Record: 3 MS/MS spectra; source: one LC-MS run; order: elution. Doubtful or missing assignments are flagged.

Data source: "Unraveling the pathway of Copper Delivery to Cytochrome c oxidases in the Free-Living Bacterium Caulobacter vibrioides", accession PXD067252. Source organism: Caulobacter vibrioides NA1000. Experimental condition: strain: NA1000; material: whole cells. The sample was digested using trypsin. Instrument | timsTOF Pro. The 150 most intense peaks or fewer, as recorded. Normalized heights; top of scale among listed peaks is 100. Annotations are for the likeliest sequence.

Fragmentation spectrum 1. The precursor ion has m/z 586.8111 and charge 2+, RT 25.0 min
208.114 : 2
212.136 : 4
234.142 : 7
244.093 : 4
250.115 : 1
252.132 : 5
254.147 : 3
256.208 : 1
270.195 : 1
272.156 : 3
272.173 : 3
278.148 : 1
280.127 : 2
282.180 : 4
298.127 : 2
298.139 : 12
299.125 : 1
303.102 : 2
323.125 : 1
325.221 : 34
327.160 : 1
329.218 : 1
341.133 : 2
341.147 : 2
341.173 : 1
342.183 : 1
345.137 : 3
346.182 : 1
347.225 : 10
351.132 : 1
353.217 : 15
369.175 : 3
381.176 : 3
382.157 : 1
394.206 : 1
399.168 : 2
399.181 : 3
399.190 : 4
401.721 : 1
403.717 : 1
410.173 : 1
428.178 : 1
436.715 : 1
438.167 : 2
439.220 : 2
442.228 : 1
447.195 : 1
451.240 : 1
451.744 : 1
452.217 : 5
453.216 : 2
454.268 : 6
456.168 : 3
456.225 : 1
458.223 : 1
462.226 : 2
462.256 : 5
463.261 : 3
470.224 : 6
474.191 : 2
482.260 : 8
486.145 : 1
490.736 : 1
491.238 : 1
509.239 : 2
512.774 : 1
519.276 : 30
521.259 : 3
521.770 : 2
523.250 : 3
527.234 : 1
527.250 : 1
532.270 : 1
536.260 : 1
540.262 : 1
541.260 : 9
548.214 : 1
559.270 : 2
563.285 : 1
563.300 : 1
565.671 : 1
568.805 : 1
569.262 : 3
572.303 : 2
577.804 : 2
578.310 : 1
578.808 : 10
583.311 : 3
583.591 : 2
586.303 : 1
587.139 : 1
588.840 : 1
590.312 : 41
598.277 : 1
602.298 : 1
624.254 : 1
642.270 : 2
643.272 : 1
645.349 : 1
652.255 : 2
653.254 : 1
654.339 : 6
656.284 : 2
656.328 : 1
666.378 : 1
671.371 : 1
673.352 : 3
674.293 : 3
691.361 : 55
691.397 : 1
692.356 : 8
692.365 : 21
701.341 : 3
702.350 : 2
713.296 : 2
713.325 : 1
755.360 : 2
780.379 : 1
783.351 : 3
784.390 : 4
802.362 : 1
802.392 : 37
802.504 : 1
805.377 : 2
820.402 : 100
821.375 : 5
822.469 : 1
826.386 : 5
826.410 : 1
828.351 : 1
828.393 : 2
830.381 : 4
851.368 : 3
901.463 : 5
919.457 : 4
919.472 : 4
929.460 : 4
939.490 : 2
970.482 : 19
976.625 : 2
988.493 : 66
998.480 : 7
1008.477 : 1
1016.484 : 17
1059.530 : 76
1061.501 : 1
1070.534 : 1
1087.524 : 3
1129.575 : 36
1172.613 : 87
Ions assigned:
234.142,y2 +SK
347.225,y3 +L
462.256,y4 +D
519.276,y5 +G
590.312,y6 +A
691.361,y7 +T
346.182,y7^2+
820.402,y8 +E
919.472,y9 +V
988.493,y10 +S[Dehydrated]
1059.530,y11 +A
254.147,b3 +LAS[Dehydrated]
353.217,b4 +V
482.260,b5 +E
583.311,b6 +T
654.339,b7 +A
826.386,b9 +GD
939.490,b10 +L
329.218,y3-18
572.303,y6-18
673.352,y7-18
802.392,y8-18
901.463,y9-18
451.240,y9-18^2+
970.482,y10-18
521.259,y11-18^2+
325.221,a4
454.268,a5
577.804,p-18^2+
1172.613,p
244.093,int(AGD)
280.127,int(S[Dehydrated]VE-18)
298.139,int(S[Dehydrated]VE)
345.137,int(TAGD)
369.175,int(AS[Dehydrated]VE)
451.744,y9-18^2+ isotope
463.261,y4 isotope
578.310,p-18^2+ isotope
692.365,y7 isotope
Sequence: LAS[Dehydrated]VETAGDLSK
Assignment confidence: low, 50%
Could also be: LASVE[Dehydrated]TAGDLSK, low, 40%

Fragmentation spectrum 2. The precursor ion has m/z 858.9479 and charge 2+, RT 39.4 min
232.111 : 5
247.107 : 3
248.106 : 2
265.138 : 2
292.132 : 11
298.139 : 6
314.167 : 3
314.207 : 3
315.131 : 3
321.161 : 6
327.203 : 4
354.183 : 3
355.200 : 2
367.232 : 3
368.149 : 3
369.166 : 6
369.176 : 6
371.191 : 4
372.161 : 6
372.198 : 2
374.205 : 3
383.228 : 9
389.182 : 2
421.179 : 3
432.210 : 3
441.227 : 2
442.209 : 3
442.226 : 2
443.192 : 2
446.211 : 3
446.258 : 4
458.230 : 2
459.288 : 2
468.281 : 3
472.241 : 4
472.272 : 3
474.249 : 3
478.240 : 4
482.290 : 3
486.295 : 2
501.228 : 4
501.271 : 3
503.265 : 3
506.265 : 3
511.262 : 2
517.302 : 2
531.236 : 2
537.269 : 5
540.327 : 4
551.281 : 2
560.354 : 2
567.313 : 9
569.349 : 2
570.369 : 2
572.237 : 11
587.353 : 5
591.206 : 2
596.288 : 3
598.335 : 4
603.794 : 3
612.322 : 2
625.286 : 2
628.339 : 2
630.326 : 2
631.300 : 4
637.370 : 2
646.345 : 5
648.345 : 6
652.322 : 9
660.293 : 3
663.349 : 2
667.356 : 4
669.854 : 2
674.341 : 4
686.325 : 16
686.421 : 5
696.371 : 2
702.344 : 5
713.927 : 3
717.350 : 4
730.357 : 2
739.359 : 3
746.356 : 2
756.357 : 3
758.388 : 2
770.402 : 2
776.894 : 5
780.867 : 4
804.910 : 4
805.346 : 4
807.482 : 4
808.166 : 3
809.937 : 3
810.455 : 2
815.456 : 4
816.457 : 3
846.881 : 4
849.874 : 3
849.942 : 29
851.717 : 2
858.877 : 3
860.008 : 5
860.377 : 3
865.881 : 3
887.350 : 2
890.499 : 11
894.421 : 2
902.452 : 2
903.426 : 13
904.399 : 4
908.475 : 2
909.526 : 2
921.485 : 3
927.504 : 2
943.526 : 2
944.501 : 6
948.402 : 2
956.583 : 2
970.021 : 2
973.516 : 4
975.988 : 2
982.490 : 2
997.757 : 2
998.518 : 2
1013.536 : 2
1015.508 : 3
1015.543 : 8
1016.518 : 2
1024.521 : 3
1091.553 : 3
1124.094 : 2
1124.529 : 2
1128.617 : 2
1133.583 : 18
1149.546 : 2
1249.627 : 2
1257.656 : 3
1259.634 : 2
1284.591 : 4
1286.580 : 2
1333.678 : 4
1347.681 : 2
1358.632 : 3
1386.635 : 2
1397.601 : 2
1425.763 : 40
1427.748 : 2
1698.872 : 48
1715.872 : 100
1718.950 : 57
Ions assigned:
459.288,y5
587.353,y6 +Q
686.421,y7 +V
815.456,y8 +Q[Deamidated]
944.501,y9 +E
1015.543,y10 +A
1128.617,y11 +L
1257.656,y12 +E
1425.763,y14 +PA
292.132,b2 +QY
389.182,b3 +P
702.344,b6 +AEL
1386.635,b13
314.207,y3-17
998.518,y10-17
372.161,b3-17
442.209,b4-18
443.192,b4-17
572.237,b5-17
756.357,b7-17
849.942,p-18^2+
298.139,int(PAE)
816.457,y8 isotope
Sequence: QYPAELAEQ[Deamidated]VQAGLAK
Assignment confidence: high, 98%

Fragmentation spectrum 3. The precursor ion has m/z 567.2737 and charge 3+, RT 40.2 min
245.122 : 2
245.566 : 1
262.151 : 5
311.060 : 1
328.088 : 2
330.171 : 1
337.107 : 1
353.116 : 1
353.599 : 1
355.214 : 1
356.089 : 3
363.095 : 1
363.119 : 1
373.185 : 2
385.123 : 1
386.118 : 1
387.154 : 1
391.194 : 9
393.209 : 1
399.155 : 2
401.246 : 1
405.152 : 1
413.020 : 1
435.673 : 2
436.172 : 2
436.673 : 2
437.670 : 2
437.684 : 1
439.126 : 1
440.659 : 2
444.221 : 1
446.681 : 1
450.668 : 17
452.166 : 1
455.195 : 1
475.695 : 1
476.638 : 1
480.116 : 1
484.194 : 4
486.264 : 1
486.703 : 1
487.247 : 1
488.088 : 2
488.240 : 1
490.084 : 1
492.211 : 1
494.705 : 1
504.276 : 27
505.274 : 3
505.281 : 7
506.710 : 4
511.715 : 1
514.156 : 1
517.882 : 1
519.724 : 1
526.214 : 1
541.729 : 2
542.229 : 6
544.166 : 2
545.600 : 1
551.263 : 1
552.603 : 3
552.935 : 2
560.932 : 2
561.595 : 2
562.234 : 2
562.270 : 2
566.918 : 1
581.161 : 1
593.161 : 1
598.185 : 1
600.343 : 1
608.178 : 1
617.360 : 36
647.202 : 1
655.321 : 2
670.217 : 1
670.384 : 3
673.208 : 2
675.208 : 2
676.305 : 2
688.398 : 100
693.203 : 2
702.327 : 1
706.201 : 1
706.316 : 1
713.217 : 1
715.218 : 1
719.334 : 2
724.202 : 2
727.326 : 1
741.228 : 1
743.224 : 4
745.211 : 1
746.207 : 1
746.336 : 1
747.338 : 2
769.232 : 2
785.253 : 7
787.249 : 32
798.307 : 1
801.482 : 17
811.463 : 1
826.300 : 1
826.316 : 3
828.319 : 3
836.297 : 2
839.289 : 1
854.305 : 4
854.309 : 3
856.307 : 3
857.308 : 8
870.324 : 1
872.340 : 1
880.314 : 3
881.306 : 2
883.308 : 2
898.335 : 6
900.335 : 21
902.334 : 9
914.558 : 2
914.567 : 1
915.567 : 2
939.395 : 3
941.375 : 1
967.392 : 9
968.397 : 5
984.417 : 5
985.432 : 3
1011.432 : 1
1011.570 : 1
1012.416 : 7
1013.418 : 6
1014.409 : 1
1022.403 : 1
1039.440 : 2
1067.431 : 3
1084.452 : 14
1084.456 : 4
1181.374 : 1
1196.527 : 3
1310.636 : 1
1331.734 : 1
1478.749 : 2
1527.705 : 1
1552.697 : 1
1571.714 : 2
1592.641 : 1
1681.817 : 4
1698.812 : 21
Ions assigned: no assignments
Sequence: unassigned